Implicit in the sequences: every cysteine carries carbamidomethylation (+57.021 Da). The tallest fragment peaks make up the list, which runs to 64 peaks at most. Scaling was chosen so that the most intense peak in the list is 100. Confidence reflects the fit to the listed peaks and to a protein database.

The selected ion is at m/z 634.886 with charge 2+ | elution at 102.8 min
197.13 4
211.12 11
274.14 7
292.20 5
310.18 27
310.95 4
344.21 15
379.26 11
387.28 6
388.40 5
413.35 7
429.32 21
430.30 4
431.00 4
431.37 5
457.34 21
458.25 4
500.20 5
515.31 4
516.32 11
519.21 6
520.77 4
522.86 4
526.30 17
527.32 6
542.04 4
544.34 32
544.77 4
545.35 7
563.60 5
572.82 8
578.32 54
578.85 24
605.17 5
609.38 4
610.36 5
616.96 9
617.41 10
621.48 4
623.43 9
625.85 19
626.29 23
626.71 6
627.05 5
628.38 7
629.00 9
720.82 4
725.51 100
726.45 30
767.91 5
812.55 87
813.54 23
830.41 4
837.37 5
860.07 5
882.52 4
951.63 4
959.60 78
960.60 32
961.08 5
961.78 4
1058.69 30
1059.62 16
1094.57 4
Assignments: y2 (274.14) | y3 (387.28) | y6 (628.38) | y7 (725.51) | y8 (812.55) | y9 (959.60) | y10 (1058.69) | y11^2 (578.32) | b2 (211.12) | b3 (310.18) | b4 (457.34) | b5 (544.34) | b9 (882.52) | b11 (1094.57) | b3-H2O (292.20) | b5-H2O (526.30) | b6-H2O (623.43) | a4 (429.32) | a5 (516.32) | precursor-H2O^2 (625.85) | b4 isotope (458.25) | y7 isotope (726.45) | y8 isotope (813.54) | y9 isotope (960.60) | y10 isotope (1059.62)
Match: LPVFSPGAILVR
Estimated confidence: near certain
Close rivals: none
Chemical formula: C61H101N15O14; Share of listed intensity explained: 72%; Backbone bonds with an ion: 9 of 11; Protein match: Aspartate/glutamate/uridylate kinase domain-containing protein (AB1Y20_013915, A0AB34IEZ3)

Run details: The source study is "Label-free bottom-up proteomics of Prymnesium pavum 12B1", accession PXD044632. This one is from Prymnesium parvum. Experimental condition: strain: 12B1; material: lyophilized cell pellet; extract: tryptic peptides (urea/SDS lysate). The peptides come from proteins digested with trypsin. Run on Orbitrap Fusion, fragmented with CID. Fragment tolerance: 0.5 m/z.